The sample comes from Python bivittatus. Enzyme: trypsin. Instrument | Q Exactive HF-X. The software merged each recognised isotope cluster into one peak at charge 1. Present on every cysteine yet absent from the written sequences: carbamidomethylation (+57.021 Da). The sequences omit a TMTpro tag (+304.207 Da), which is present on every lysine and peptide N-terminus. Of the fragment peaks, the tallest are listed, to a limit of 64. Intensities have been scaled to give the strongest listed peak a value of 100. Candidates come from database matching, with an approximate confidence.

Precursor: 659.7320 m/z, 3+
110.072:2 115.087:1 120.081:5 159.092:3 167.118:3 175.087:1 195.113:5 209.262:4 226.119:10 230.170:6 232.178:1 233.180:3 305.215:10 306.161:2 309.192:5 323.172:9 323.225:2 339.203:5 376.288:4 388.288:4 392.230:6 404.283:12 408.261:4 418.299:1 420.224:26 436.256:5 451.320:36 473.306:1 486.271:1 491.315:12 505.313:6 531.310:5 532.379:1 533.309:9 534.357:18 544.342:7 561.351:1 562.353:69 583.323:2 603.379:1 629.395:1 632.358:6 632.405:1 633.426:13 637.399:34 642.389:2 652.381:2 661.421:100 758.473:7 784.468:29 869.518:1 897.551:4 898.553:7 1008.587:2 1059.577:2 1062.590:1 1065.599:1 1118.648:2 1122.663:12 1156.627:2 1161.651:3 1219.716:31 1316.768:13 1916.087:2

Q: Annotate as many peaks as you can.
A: 451.320 y1+ +K, 637.399 y2+ +W, 784.468 y3+ +F, 897.551 y4+ +I, 1122.663 y6+ +PQ, 1219.716 y7+ +P, 1316.768 y8+ +P, 404.283 b1+ +V, 491.315 b2+ +S, 562.353 b3+ +A, 661.421 b4+ +V, 758.473 b5+ +P, 1008.587 y5-NH3+, 473.306 b2-H2O+, 544.342 b3-H2O+, 376.288 a1+, 534.357 a3+, 633.426 a4+, 167.118 int(PP-CO), 195.113 int(PP), 226.119 int(PQ), 323.172 int(PPQ), 339.203 int(PQI), 420.224 int(PPPQ), 436.256 int(PPQI), 486.271 int(PQIF), 533.309 int(PPPQI), 583.323 int(PPQIF), 120.081 imm. F, 159.092 imm. W, 305.215 intact tag

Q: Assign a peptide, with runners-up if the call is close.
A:
#1 VSAVPPPQIFWK	almost certain, 99%